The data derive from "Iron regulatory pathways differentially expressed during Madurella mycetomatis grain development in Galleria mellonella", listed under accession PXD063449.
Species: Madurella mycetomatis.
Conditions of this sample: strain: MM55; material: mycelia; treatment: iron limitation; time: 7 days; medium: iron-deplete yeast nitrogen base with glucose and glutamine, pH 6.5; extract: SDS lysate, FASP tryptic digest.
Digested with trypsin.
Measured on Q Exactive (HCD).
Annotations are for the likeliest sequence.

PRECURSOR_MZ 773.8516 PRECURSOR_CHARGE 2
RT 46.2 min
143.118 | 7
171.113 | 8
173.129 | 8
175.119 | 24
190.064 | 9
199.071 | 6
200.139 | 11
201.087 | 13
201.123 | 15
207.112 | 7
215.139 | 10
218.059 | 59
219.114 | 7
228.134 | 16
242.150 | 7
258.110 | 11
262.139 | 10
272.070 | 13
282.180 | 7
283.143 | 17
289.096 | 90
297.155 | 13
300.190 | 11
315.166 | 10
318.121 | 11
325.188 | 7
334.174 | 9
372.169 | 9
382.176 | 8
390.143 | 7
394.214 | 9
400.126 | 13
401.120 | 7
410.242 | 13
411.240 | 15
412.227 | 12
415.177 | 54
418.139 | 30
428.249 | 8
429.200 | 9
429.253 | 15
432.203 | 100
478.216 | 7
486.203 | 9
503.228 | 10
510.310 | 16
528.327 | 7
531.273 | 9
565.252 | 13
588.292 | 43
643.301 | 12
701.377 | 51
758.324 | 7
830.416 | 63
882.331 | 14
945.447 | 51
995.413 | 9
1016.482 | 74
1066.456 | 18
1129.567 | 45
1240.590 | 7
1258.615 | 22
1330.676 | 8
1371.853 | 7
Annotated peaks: 175.119 [y1], 432.203 [y3], 531.273 [y4], 588.292 [y5], 701.377 [y6], 830.416 [y7], 945.447 [y8], 1016.482 [y9], 1129.567 [y10], 1258.615 [y11], 218.059 [b2], 289.096 [b3], 418.139 [b4], 318.121 [y2-17], 415.177 [y3-17], 1240.590 [y11-18], 400.126 [b4-18], 190.064 [a2], 390.143 [a4], 143.118 [internal LG-28], 171.113 [internal LG], 201.087 [internal AE], 258.110 [internal GAE], 429.200 [internal ELAD]
Ranking:
* C(cam)GAELADELGVPC(cam)R - 99%
Mods: carbamidomethylation on C1 and carbamidomethylation on C13; Formula: C62H103N19O23S2; Error: -1.9 ppm; Intensity explained: 66%; Backbone bonds with an ion: 11 of 13; Order not fixed by the main ion series: C1-G2, P12-C13